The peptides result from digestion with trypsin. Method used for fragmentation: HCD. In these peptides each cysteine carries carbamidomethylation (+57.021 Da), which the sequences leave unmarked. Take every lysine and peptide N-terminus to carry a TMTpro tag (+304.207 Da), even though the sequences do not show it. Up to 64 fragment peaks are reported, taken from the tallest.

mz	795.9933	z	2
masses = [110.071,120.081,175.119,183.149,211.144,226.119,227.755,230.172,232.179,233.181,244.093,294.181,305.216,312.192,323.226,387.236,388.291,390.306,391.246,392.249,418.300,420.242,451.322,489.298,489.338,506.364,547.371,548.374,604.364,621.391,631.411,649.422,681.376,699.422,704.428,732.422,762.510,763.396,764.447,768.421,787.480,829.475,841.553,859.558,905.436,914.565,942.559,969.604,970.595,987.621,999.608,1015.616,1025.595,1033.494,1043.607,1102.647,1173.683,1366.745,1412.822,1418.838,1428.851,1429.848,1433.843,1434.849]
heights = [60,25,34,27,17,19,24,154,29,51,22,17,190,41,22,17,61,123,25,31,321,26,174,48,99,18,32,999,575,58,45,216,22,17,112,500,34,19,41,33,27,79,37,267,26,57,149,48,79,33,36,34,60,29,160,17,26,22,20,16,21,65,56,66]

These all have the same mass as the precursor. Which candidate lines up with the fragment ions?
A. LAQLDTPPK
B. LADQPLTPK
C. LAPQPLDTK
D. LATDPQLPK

B fits best. Matching b and y ions: 7 for A, 15 for B, 5 for C and 7 for D.

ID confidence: 99%
Assignments: 183.15 = internal PL-28 | 211.14 = internal PL | 226.12 = internal QP | 244.09 = internal DQ | 294.18 = internal PLT-18 | 305.22 = cleaved tag | 312.19 = internal PLT | 390.31 = a1 | 418.30 = b1 | 451.32 = y1 | 489.34 = b2 | 548.37 = y2 | 604.36 = b3 | 631.41 = y3-18 | 649.42 = y3 | 704.43 = a4 | 732.42 = b4 | 762.51 = y4 | 787.48 = prec-17^2 | 829.48 = b5 | 841.55 = y5-18 | 859.56 = y5 | 914.57 = a6 | 942.56 = b6 | 969.60 = y6-18 | 970.60 = y6-17 | 987.62 = y6 | 1015.62 = a7 | 1025.60 = b7-18 | 1043.61 = b7 | 1102.65 = y7 | 1173.68 = y8